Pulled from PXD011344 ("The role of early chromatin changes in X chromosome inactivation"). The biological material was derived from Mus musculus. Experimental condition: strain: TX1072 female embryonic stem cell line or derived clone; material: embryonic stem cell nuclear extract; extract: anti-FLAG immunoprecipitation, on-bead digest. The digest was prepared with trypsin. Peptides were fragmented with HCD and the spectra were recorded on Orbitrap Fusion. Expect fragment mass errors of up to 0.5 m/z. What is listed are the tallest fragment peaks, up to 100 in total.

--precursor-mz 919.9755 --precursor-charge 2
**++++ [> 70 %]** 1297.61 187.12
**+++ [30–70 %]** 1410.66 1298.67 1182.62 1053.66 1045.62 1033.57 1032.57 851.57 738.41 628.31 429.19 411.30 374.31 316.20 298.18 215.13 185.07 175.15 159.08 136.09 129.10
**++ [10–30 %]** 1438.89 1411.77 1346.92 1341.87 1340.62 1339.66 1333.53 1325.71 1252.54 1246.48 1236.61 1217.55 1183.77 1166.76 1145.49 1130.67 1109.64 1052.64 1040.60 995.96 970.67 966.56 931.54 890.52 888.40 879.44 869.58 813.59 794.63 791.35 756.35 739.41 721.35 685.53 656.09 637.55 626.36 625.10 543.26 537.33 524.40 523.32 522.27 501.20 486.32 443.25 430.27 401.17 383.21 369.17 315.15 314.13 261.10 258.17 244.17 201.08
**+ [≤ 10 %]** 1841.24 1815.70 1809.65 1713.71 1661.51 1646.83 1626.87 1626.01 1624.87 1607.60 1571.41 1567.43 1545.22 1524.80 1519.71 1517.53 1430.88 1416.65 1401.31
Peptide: TITLLDESDISNYLNK
Confidence: very strong, 99%
PTMs: none
Formula: C80H131N19O30
Share of listed intensity explained: 46%
Cleavages seen: 13 of 15
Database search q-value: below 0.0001
Source protein: DNA-dependent protein kinase catalytic subunit (Prkdc, P97313)
Taxon: Mus musculus
Ions assigned: y(1)-18 at 129.10; immonium Y at 136.09; a(2) at 187.12; b(2) at 215.13; y(2)-17 at 244.17; y(2) at 261.10; b(3)-18 at 298.18; b(3) at 316.20; y(3) at 374.31; b(4)-18 at 411.30; b(4) at 429.19; b(5)-18 at 524.40; y(4) at 537.33; y(6)-17 at 721.35; y(6) at 738.41; y(6) isotope at 739.41; y(7) at 851.57; y(15)^2+ at 869.58; y(8) at 966.56; y(9) at 1053.66; y(10) at 1182.62; y(10) isotope at 1183.77; y(11) at 1297.61; y(11) isotope at 1298.67; y(12) at 1410.66; y(12) isotope at 1411.77; y(14) at 1624.87; y(14) isotope at 1626.01